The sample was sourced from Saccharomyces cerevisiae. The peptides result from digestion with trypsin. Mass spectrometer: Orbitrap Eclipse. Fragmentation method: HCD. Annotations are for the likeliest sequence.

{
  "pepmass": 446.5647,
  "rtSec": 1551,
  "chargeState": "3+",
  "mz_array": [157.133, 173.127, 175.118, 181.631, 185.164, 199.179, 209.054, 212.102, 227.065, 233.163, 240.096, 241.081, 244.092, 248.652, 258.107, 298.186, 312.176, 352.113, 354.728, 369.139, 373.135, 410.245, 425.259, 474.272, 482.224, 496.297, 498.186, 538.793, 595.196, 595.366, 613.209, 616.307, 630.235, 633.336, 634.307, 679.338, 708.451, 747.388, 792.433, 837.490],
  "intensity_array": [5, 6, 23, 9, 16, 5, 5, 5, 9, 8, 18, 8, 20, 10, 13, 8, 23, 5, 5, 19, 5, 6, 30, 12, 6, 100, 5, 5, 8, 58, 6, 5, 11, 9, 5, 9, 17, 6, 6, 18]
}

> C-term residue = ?
R = arginine.

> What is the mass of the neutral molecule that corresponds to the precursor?
1336.672 Da = 3 × (m/z − 1.00728).

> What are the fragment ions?
y1 +R = 175.12, y2 +H = 312.18, y3 +L = 425.26, y4 +A = 496.30, y4^2 = 248.65, y5 +V = 595.37, y5^2 = 298.19, y6 +L = 708.45, y6^2 = 354.73, y7 +E = 837.49, b2 +DQ = 244.09, b3 +E = 373.14, b5 +QE = 630.24, y7-H2O^2 = 410.25, y8-H2O^2 = 474.27, y9-H2O^2 = 538.79, b2-NH3 = 227.07, b5-NH3 = 613.21, internal QE-H2O = 240.10, internal QE = 258.11

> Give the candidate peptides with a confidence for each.
DQEQELVALHR (0.99)

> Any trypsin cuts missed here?
No, none.

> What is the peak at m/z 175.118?
You are looking at y1 at m/z 175.118, which corresponds to the last residue (R), charge 1+.

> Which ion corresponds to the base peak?
The signal at m/z 496.297 is annotated y4: the last 4 residues (ALHR), charge 1+.